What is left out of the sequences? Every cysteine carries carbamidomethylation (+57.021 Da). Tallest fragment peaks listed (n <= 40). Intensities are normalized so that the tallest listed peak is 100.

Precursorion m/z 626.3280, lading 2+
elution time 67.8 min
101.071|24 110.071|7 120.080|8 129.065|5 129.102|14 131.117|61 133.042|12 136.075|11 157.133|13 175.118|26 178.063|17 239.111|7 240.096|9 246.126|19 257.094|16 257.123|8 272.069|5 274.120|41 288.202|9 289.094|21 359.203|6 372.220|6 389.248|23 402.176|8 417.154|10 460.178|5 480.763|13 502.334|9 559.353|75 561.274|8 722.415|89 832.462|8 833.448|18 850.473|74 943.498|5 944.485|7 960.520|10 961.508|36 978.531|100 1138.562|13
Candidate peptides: {"LCQQYGLTLR": 0.99}
Elemental formula: C54H90N16O16S | Monoisotopic mass: 1250.6441 Da | Mass error: -2.2 ppm | Share of listed intensity explained: 78% | Backbone bonds with an ion: 9 of 9 | From protein: F-actin cross-linking protein (MEDL_7186, A0A8S3Q5J1) | Residues: 575-584 | Residues the ladder does not order: none
Marked peaks:
101.071|24 [Imm-Q] 110.071|7 [none] 120.080|8 [none] 129.065|5 [none] 129.102|14 [none] 131.117|61 [none] 133.042|12 [Imm-C(cam)] 136.075|11 [Imm-Y] 157.133|13 [none] 175.118|26 [y1] 178.063|17 [none] 239.111|7 [none] 240.096|9 [none] 246.126|19 [a2] 257.094|16 [none] 257.123|8 [int QQ] 272.069|5 [none] 274.120|41 [b2] 288.202|9 [y2] 289.094|21 [int CQ] 359.203|6 [none] 372.220|6 [y3-NH3] 389.248|23 [y3] 402.176|8 [b3] 417.154|10 [int CQQ] 460.178|5 [none] 480.763|13 [y8-H2O++] 502.334|9 [y4] 559.353|75 [y5] 561.274|8 [y9-NH3++] 722.415|89 [y6] 832.462|8 [y7-H2O] 833.448|18 [y7-NH3] 850.473|74 [y7] 943.498|5 [none] 944.485|7 [none] 960.520|10 [y8-H2O] 961.508|36 [y8-NH3] 978.531|100 [y8] 1138.562|13 [y9]

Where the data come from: The biological source of the sample is Mytilus edulis. The sample: material: digestive gland mitochondria; extract: phosphoprotein enrichment; treatment: normoxic control. Protease: trypsin. Data were collected on Q Exactive.